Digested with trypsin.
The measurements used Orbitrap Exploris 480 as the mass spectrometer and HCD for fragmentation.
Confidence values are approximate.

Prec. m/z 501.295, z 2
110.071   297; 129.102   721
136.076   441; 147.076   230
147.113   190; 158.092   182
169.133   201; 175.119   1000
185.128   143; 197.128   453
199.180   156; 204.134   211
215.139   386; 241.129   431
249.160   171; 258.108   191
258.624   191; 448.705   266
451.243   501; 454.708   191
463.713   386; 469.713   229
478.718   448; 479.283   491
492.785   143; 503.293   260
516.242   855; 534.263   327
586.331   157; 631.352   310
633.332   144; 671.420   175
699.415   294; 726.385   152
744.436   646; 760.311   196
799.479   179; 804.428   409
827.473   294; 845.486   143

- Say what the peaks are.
  175.12: y1, 503.29: y4, 631.35: y5, 744.44: y6, 586.33: b5, 699.42: b6, 827.47: b7, 158.09: y1-NH3, 241.13: b2-NH3, 671.42: a6, 799.48: a7, 492.79: precursor-NH3++

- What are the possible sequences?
  TRLQSLQR
Est. probability: 99%

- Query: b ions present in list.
  b5, b6 and b7.

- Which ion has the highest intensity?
  It is y1 at m/z 175.119: the last residue (R), charge 1+.

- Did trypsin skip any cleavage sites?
  Missed sites: 1, after R2.